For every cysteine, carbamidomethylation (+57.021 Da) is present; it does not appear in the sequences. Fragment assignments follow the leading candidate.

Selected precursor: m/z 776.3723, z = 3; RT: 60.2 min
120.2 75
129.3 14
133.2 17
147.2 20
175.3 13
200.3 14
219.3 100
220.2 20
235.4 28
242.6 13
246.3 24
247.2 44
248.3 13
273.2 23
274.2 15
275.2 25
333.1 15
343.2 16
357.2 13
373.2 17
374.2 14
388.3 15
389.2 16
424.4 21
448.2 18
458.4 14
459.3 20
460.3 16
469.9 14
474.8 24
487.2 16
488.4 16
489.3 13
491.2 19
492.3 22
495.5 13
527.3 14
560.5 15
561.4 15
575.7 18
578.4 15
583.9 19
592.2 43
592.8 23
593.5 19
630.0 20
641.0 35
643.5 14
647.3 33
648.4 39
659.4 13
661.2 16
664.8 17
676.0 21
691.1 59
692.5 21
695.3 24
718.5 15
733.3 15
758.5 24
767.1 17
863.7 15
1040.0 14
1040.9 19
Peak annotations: y6 691.1, y5 592.2, y12^2+ 695.3, b5 492.3, b11^2+ 583.9, y4 491.2, b9^2+ 469.9
Match: HPSAVTACNLDLEN[Deamidated]LVTDSNR, probability 50%; HPSAVTACN[Deamidated]LDLENLVTDSNR, probability 25%; HPSAVTACNLDLENLVTDSNR with an M+1 precursor, probability 20%

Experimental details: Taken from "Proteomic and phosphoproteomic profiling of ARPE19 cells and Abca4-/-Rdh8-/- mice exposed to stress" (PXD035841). Species listed for the study: Homo sapiens and Mus musculus. Recorded for this sample: genotype: Abca4-/-Rdh8-/- double knockout; material: retina. Digestion: trypsin. MS2 spectra: HCD, acquired on Orbitrap Fusion Lumos. Low-resolution MS/MS; allow 0.5 m/z on fragment masses.